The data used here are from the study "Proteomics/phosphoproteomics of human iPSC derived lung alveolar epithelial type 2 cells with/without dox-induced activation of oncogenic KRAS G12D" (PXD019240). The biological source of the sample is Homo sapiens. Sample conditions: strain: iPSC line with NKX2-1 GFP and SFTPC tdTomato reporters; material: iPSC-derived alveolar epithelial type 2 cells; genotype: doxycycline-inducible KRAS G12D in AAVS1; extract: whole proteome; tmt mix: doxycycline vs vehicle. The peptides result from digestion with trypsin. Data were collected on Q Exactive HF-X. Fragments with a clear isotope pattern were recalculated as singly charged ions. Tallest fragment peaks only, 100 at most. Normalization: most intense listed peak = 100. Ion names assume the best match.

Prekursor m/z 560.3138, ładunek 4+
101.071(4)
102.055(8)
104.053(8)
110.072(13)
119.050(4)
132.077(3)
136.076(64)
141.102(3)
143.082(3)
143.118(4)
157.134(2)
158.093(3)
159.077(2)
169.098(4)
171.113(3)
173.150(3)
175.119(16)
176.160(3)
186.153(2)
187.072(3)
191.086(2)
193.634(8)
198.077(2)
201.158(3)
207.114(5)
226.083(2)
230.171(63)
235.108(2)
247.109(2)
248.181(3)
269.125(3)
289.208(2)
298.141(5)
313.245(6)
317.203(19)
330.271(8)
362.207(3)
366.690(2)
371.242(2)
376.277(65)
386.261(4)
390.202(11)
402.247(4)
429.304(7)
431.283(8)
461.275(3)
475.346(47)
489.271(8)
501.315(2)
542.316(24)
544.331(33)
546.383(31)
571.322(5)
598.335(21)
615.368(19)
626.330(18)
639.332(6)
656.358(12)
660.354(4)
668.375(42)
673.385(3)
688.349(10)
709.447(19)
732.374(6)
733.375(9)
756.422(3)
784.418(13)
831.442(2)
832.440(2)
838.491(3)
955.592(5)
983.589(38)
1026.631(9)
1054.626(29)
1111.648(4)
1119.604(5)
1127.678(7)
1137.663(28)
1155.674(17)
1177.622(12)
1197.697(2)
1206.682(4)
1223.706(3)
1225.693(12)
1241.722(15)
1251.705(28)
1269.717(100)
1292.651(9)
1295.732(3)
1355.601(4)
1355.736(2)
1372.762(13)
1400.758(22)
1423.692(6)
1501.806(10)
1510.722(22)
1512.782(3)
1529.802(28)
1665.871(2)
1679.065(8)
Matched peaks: b7 = 1269.717, y1 = 376.277, immonium Y = 136.076, whole tag = 230.171, y2 = 475.346, b4 = 983.589, y3 = 546.383, b5 = 1054.626, b6-18 = 1137.663, b9 = 1529.802, b7-18 = 1251.705, b8 = 1400.758, a3 = 598.335, y4 = 709.447, b3 = 626.330, b6 = 1155.674, a7 = 1241.722, immonium H = 110.072, a8 = 1372.762, b1 = 390.202, a9 = 1501.806, a5 = 1026.631, immonium M = 104.053, immonium E = 102.055, b2 = 489.271, a6 = 1127.678, int K[+229.1629]A = 429.304, a4 = 955.592, int YA-28 = 207.114, int AV-28 = 143.118, a2 = 461.275, int AV = 171.113, b9-17 = 1512.782, a1 = 362.207, y5 = 838.491, int YA = 235.108
What it could be:
1. [+229.1629]-C[+57.0215]VHK[+229.1629]ATNMEYAVK[+229.1629] (99%)
Monoisotopic mass: 2237.2269 Da; Precursor error: -0.4 ppm; Explained intensity: 64%; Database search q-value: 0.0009; From protein: Ribosomal protein S6 kinase alpha-1 (RPS6KA1, Q15418); Protein positions: 435-447; Precursor neutral mass: 2237.226 Da; Order taken from the database: none